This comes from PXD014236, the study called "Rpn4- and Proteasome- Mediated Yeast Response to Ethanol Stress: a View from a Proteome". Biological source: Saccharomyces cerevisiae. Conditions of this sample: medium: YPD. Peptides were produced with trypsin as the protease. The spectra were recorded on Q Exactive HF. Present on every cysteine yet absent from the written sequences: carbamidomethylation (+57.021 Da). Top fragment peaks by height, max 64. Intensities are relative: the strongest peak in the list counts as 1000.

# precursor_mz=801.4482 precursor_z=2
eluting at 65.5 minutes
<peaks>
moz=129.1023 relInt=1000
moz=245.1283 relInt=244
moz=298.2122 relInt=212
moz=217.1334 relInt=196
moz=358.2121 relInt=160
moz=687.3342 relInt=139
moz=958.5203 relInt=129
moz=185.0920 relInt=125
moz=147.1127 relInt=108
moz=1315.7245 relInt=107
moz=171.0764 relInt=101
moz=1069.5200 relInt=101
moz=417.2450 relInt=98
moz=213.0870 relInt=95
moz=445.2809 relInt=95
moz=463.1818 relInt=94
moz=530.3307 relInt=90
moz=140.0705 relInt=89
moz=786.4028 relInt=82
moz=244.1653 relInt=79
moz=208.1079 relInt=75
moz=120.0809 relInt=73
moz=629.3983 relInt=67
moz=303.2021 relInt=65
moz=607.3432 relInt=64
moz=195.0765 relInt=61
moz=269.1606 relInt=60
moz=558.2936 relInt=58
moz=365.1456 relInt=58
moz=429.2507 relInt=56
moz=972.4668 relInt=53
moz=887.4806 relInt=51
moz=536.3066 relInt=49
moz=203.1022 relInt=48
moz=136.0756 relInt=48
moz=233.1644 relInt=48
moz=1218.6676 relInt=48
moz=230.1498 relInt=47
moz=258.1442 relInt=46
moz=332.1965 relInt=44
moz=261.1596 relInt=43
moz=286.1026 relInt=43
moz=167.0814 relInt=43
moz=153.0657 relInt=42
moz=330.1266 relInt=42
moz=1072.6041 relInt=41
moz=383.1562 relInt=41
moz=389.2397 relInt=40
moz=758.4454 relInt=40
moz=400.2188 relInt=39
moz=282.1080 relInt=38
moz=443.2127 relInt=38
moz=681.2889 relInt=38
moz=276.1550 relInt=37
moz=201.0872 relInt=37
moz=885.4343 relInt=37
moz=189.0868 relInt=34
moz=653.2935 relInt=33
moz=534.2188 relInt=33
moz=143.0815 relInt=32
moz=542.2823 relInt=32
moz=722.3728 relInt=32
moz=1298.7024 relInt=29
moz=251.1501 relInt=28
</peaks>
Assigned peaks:
  147.1127 y1 +K
  303.2021 y3 +GV
  417.2450 y4 +N
  530.3307 y5 +L
  629.3983 y6 +V
  758.4454 y7 +E
  887.4806 y8 +E
  958.5203 y9 +A
  536.3066 y10^2 +L
  1218.6676 y11 +F
  1315.7245 y12 +P
  358.2121 b7^2
  129.1023 y1-H2O
  400.2188 y4-NH3
  1298.7024 y12-NH3
  269.1606 b3-H2O
  330.1266 int. AEE
  332.1965 int. FLA
  429.2507 int. PFLA
  443.2127 int. LAEE
  558.2936 int. PFLAE
  687.3342 int. PFLAEE
  120.0809 imm F
Assignment: GTKPFLAEEVLNGVK
Probability correct: 0.99
Modifications: none; Chemical formula: C73H120N18O22; Error: -0.4 ppm; Backbone bonds with an ion: 11 of 14; Protein match: Pyrroline-5-carboxylate reductase (PRO3, P32263); Peptide ends: one end was not made by the enzyme